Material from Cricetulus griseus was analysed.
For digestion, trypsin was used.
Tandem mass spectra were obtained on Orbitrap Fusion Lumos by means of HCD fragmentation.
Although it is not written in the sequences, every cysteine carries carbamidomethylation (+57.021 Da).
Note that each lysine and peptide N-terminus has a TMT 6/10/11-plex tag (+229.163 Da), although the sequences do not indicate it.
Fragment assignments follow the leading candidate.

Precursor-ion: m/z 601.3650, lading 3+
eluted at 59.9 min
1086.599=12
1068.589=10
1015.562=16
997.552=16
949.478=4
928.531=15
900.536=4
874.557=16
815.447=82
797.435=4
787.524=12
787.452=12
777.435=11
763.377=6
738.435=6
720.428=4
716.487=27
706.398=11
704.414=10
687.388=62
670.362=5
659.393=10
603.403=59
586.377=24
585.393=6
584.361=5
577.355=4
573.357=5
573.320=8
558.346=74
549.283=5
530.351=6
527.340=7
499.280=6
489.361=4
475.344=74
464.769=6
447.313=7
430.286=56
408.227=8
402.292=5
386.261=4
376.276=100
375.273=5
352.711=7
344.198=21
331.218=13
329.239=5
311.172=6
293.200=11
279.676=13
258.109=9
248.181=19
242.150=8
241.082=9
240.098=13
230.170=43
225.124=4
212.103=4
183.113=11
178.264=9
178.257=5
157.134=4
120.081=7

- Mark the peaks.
  y1 376.276
y2 475.344
y3 603.403
y4 716.487
y5 787.524
y6 874.557
b1 331.218
b2 430.286
b3 558.346
b4 687.388
b5 815.447
b6 928.531
b7 1015.562
b8 1086.599
y3-18 585.393
y3-17 586.377
b4-17 670.362
b5-18 797.435
b7-18 997.552
b8-18 1068.589
a2 402.292
a3 530.351
a4 659.393
a5 787.452
a6 900.536
internal QE-18 240.098
internal QL 242.150
internal QE 258.109
tag ion 230.170

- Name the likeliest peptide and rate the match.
    TVQEQLSALQVK [near certain]

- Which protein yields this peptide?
  Kinesin-like protein KIF15 (Kif15, A0A8C2QL71), residues 721 to 732 (not unique: other genes encoding it, 1).

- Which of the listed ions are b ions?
  b1, b2, b3, b4, b5, b6, b7 and b8.

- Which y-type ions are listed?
  y1, y2, y3, y4, y5 and y6.

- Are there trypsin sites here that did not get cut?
  Zero.